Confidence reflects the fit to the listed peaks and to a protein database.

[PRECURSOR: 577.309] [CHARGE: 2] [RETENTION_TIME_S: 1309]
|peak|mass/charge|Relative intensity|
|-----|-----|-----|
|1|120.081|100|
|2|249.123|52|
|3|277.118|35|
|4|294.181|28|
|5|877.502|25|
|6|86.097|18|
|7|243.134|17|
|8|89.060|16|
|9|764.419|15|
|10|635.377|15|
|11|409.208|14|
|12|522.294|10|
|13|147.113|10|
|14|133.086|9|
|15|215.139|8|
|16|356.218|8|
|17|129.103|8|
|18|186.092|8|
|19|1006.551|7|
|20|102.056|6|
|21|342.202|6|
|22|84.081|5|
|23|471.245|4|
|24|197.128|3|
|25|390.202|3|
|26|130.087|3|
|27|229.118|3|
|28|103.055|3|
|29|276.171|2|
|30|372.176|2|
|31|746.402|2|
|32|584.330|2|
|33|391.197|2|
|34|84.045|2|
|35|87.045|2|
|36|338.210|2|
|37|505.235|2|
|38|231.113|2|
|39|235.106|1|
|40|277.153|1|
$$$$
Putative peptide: FEIELLDFK - secure
Formula: C56H84N10O16; Cleavages seen: 8 of 8; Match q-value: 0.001; Measured neutral mass: 1152.603 Da; Stretches of unproven order: none
Fragment assignments:
| m/z | ion |
|---|---|
| 84.045 | imm(E-H2O) |
| 84.081 | imm(K-NH3) |
| 86.097 | imm(L/I) |
| 102.056 | imm(E) |
| 120.081 | imm(F) |
| 129.103 | y1-H2O |
| 130.087 | y1-NH3 |
| 147.113 | y1 |
| 215.139 | internal EI-CO |
| 229.118 | internal LD |
| 243.134 | internal EI |
| 249.123 | a2 |
| 276.171 | y2-H2O |
| 277.118 | b2 |
| 277.153 | y2-NH3 |
| 294.181 | y2 |
| 338.210 | internal IEL-H2O |
| 342.202 | internal LLD |
| 356.218 | internal IEL |
| 372.176 | internal EIE |
| 390.202 | b3 |
| 391.197 | y3-H2O |
| 409.208 | y3 |
| 471.245 | internal ELLD |
| 522.294 | y4 |
| 635.377 | y5 |
| 746.402 | y6-H2O |
| 764.419 | y6 |
| 877.502 | y7 |
| 1006.551 | y8 |

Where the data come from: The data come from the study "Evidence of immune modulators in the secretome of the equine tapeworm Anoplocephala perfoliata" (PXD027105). Adult equine tapeworms were maintained in vitro and their secretome was fractionated by size exclusion chromatography into extracellular vesicles (EVs) and EV-depleted excretory-secretory products (ESP). Proteomics profiled whole EVs, trypsin-shaved EV surface proteins and EV-depleted ESP to identify putative immune modulators, searched against a new de novo transcriptome. Recorded for this sample: organism: Anoplocephala perfoliata; material: excretory-secretory products (culture supernatant of adult worms); medium: supplemented DMEM; time: 5 h in vitro maintenance. Enzymatic digestion was performed using trypsin. Spectra were acquired on Q Exactive HF.